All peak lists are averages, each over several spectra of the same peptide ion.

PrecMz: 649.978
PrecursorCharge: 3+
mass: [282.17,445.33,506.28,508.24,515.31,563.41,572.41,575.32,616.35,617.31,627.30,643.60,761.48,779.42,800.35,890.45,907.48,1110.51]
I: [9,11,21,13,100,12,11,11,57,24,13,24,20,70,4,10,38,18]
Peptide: Q[Gln->pyro-Glu]IGIYSPNGQQYTPQDR
Estimated probability: 90%
PTMs: cyclisation to pyroglutamate on Q1
Explained intensity: 73%
Bonds covered: 5 of 16
From protein: Pyruvate dehydrogenase E1 component (aceE, P0AFG8)
Position in protein: 535-551
Organism: Escherichia coli
Order not shown by the fragments: Q1-G3, I4-Q10, P14-R17
Assigned peaks: [(515.31, "y4"), (616.35, "y5"), (779.42, "y6"), (907.48, "y7"), (282.17, "b3"), (761.48, "y6-H2O"), (890.45, "y7-NH3"), (627.30, "b6-H2O"), (617.31, "y5 isotope")]

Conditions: The sample material stems from Escherichia coli. Which fragmentation method? HCD. Fragment m/z values are accurate only to about 0.5.